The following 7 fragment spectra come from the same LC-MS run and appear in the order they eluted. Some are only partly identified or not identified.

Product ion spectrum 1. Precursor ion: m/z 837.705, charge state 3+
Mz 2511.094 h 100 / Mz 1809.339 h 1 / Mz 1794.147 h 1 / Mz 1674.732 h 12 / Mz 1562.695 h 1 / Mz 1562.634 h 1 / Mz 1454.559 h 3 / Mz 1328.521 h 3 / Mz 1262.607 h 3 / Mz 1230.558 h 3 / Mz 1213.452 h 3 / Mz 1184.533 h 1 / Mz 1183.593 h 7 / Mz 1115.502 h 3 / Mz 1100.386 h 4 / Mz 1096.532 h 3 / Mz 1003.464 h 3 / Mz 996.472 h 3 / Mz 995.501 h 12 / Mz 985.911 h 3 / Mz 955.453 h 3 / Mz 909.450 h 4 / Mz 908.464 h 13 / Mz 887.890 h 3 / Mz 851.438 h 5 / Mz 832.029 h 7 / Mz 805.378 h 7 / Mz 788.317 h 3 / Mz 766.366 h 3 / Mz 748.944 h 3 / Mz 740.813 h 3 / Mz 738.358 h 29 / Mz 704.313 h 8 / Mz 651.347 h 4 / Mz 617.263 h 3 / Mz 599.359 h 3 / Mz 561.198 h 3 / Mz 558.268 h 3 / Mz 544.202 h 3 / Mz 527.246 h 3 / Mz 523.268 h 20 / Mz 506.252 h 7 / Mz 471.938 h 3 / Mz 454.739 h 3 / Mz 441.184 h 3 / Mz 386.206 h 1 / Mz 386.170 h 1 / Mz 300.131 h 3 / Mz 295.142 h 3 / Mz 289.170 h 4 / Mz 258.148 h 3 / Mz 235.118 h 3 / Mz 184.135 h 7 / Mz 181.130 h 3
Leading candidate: SFDRES(ph)PSNLDSTSGISQPHNR
Confidence: 0.50
Could also be: S(ph)FDRESPSNLDSTSGISQPHNR (0.30); SFDRESPS(ph)NLDSTSGISQPHNR (0.05)
Positional isomers that this scan does not fully resolve.
Fragment assignments, assuming the first: y4 (523.268), y6 (738.358), y7 (851.438), y8 (908.464), y8++ (454.739), y9 (995.501), y10 (1096.532), y11 (1183.593), b9 (1100.386), b11 (1328.521), y4-NH3 (506.252), b5-H2O (617.263), b6-H3PO4 (704.313), b10-H3PO4 (1115.502), b10-H3PO4++ (558.268), b11-H3PO4 (1230.558), b15-H3PO4 (1562.695), b18-H2O++ (985.911), parent-NH3+++ (832.029), int. PSNLD (527.246)

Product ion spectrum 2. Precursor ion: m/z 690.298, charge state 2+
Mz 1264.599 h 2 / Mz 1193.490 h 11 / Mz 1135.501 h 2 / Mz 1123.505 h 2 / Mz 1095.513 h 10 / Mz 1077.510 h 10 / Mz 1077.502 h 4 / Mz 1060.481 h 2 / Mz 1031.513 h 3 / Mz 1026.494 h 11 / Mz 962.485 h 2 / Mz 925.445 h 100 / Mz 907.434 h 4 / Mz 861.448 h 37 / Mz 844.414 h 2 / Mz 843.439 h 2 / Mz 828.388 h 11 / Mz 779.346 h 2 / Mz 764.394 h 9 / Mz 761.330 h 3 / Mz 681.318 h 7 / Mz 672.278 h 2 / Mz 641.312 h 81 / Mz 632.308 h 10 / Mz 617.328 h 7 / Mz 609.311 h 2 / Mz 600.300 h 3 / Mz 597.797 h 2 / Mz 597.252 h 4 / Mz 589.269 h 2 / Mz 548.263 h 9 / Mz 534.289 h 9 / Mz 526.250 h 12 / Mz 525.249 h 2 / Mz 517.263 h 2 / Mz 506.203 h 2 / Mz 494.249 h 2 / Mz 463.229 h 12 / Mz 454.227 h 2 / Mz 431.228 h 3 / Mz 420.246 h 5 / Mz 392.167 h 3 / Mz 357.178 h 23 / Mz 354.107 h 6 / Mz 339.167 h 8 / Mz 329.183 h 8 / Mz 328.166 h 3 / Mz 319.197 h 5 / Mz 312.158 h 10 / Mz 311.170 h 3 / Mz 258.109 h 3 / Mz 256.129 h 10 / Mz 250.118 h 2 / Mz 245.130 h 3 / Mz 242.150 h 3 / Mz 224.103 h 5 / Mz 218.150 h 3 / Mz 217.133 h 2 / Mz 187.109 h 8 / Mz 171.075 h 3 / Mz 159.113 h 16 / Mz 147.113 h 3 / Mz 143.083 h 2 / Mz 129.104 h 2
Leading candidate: SVS(ph)TPFM(ox)NTTAK
Confidence: 0.99
Fragment assignments: y1 (147.113), y2 (218.150), y3 (319.197), y4 (420.246), y5 (534.289), y6 (681.318), y7 (828.388), y8 (925.445), y8++ (463.229), y9 (1026.494), y10 (1193.490), y10++ (597.252), b2 (187.109), b3 (354.107), y1-H2O (129.104), y5-NH3 (517.263), y6-CH4SO (617.328), y7-CH4SO (764.394), y8-CH4SO (861.448), y8-H2O (907.434), y8-CH4SO++ (431.228), y10-H3PO4 (1095.513), y10-H3PO4++ (548.263), y11-H3PO4++ (597.797), b3-H3PO4 (256.129), b4-H3PO4 (357.178), b5-H3PO4 (454.227), b11-H3PO4 (1135.501), a2 (159.113), parent-H3PO4++ (641.312), int. PF-CO (217.133), int. PF (245.130), int. PFM(ox) (392.167)

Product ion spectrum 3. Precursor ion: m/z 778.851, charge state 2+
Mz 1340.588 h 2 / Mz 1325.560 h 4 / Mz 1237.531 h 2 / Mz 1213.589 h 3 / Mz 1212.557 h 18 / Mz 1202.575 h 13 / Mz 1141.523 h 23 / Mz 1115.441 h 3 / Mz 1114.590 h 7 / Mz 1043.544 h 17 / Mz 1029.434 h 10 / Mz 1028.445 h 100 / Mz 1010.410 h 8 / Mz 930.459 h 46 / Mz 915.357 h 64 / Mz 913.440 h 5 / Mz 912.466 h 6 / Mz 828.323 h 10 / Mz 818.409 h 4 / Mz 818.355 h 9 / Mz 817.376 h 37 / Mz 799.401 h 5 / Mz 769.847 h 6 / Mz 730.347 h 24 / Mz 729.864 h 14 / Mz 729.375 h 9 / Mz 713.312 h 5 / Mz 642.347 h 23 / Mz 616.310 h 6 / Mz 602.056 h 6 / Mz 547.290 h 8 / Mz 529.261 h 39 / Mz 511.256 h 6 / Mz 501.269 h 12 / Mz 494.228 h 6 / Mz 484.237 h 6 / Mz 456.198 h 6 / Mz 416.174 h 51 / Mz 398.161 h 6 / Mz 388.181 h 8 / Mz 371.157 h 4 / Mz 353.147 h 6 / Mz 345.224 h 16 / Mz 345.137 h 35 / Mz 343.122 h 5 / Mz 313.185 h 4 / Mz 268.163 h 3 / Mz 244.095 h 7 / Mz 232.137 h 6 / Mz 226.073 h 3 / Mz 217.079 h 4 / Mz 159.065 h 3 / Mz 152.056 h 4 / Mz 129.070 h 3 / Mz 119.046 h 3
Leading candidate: TDQAILSNS(ph)SDLGR
Confidence: 0.99
Fragment assignments: y2 (232.137), y3 (345.224), y5 (547.290), y7 (828.323), y8 (915.357), y9 (1028.445), y10 (1141.523), y11 (1212.557), b2 (217.079), b3 (345.137), b4 (416.174), b5 (529.261), b6 (642.347), b7 (729.375), b9 (1010.410), b12 (1325.560), y6-H3PO4 (616.310), y7-H3PO4 (730.347), y8-H3PO4 (817.376), y9-H3PO4 (930.459), y10-H3PO4 (1043.544), y11-H3PO4 (1114.590), b4-H2O (398.161), b5-H2O (511.256), a4 (388.181), a5 (501.269), parent-H3PO4++ (729.864), parent-H2O++ (769.847), int. QAI (313.185)

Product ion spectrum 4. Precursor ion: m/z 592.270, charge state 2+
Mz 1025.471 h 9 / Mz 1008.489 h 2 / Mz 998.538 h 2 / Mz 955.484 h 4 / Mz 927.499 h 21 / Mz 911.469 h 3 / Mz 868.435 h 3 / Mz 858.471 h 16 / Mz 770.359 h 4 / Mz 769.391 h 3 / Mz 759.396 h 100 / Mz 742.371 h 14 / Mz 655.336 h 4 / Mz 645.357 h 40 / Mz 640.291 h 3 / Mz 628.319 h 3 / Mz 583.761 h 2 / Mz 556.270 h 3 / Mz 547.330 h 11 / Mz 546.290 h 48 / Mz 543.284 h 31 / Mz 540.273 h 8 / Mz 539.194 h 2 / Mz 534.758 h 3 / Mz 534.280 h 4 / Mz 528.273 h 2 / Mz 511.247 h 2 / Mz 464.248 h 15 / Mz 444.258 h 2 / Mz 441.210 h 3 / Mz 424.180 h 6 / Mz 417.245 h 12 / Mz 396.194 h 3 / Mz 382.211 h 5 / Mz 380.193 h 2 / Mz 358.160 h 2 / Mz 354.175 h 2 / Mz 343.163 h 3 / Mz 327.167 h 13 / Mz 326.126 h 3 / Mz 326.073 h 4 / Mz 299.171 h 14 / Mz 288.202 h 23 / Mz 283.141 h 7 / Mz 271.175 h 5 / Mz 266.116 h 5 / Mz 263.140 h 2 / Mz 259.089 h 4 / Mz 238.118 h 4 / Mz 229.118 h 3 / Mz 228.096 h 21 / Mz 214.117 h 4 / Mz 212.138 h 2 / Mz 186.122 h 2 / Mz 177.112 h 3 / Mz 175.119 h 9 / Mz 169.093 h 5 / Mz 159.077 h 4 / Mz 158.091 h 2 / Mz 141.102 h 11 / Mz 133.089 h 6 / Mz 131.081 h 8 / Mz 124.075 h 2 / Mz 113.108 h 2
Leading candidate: SAS(ph)VNVEELR
Confidence: 0.99
Fragment assignments: y1 (175.119), y2 (288.202), y3 (417.245), y4 (546.290), y5 (645.357), y6 (759.396), y7 (858.471), y8 (1025.471), b2 (159.077), b3 (326.073), b5 (539.194), y1-NH3 (158.091), y2-NH3 (271.175), y4-H2O (528.273), y5-NH3 (628.319), y6-NH3 (742.371), y8-H3PO4 (927.499), y8-H3PO4++ (464.248), y9-H3PO4 (998.538), b3-H3PO4 (228.096), b4-H3PO4 (327.167), b5-H3PO4 (441.210), b6-H3PO4 (540.273), a2 (131.081), parent-H3PO4++ (543.284), parent-NH3++ (583.761), int. VN-CO (186.122), int. VN (214.117), int. VE (229.118), int. NVE (343.163), int. VEE (358.160)

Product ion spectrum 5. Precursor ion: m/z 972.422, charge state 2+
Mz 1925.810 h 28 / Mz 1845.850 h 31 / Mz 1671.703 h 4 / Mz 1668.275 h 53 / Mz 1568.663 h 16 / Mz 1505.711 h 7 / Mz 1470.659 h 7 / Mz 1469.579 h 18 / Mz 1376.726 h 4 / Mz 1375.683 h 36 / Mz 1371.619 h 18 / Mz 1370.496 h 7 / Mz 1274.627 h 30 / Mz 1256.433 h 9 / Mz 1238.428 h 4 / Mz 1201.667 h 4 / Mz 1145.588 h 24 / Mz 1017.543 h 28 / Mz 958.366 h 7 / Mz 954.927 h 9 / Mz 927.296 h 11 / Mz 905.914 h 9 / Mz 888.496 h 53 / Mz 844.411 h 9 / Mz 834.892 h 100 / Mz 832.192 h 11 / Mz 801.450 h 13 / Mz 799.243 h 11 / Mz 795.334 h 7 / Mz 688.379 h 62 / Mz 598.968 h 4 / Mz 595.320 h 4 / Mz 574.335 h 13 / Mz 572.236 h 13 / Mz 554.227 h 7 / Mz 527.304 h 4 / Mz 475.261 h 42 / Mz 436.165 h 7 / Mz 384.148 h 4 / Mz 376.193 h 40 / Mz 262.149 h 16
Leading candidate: GTNS(ph)ETEQESLNVVNSR
Confidence: 0.80
Could also be: GT(ph)NSETEQESLNVVNSR (0.20)
Positional isomers that this scan does not fully resolve.
Fragment assignments, assuming the first: y2 (262.149), y3 (376.193), y4 (475.261), y5 (574.335), y6 (688.379), y7 (801.450), y8 (888.496), y9 (1017.543), y10 (1145.588), y11 (1274.627), y12 (1375.683), y14 (1671.703), b7 (799.243), b8 (927.296), b12 (1370.496), b13 (1469.579), b14 (1568.663), y15-H3PO4++ (844.411), b6-H3PO4 (572.236), b9-H3PO4 (958.366), b13-H3PO4 (1371.619), b14-H3PO4 (1470.659)

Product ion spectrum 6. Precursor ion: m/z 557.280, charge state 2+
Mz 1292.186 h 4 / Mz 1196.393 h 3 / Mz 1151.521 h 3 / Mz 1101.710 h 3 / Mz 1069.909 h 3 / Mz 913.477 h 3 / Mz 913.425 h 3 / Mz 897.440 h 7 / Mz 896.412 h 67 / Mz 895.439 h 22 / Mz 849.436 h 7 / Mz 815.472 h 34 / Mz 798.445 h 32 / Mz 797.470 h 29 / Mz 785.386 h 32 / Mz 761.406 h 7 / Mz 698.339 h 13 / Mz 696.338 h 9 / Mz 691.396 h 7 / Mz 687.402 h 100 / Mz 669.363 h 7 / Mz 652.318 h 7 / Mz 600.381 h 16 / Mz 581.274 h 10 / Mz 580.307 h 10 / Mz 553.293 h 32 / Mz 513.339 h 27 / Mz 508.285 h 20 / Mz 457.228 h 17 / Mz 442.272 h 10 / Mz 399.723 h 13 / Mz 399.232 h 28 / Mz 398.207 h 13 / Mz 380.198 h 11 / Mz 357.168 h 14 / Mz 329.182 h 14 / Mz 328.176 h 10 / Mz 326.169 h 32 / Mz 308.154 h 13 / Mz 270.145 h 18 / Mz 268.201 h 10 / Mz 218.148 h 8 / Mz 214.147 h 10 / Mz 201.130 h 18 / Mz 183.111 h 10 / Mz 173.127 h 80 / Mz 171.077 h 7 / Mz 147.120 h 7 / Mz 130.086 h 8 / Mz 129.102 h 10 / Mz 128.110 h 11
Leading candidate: SLQSSLS(ph)IAK
Confidence: 0.90
Fragment assignments: y2 (218.148), y6 (698.339), y7 (785.386), y8 (913.425), y8++ (457.228), b3 (329.182), b8 (896.412), y1-H2O (129.102), y1-NH3 (130.086), y5-H3PO4 (513.339), y6-H3PO4 (600.381), y7-H3PO4 (687.402), y8-H3PO4 (815.472), y8-H2O (895.439), b2-H2O (183.111), b4-H2O (398.207), b8-H3PO4 (798.445), a2 (173.127), parent-H3PO4++ (508.285)

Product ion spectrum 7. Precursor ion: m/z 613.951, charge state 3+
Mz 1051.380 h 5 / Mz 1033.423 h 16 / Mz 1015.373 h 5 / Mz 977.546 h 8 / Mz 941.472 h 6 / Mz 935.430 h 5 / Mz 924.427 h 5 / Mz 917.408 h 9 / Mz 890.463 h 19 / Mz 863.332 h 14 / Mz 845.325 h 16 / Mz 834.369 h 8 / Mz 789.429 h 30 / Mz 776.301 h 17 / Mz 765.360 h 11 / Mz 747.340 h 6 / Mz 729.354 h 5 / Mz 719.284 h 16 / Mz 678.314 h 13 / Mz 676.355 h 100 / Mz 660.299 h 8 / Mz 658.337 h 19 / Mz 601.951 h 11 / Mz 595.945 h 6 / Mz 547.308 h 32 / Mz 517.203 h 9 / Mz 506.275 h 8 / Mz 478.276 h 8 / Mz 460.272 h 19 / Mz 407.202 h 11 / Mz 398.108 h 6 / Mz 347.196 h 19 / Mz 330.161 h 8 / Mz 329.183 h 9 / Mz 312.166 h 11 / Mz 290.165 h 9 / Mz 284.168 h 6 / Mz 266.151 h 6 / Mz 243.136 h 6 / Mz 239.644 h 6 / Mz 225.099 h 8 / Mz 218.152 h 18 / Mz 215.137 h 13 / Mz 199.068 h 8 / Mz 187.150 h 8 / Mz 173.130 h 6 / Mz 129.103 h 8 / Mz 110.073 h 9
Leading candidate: HSLS(ph)VDGSSTLESIEAK
Confidence: 0.90
Could also be: HS(ph)LSVDGSSTLESIEAK (0.05)
Positional isomers that this scan does not fully resolve.
Fragment assignments, assuming the first: y2 (218.152), y3 (347.196), y4 (460.272), y5 (547.308), y6 (676.355), y7 (789.429), b2 (225.099), b6 (719.284), b7 (776.301), b8 (863.332), b14++ (747.340), y1-H2O (129.103), y3-H2O (329.183), y3-NH3 (330.161), y6-H2O (658.337), b4-H3PO4 (407.202), b5-H3PO4 (506.275), b7-H3PO4 (678.314), b8-H3PO4 (765.360), b8-H2O (845.325), b10-H2O++ (517.203), int. LE (243.136), imm H (110.073)

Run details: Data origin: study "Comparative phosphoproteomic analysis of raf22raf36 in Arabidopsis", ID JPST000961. The sample derives from Arabidopsis thaliana. The digest was prepared with trypsin. The instrument in this experiment was TripleTOF 5600.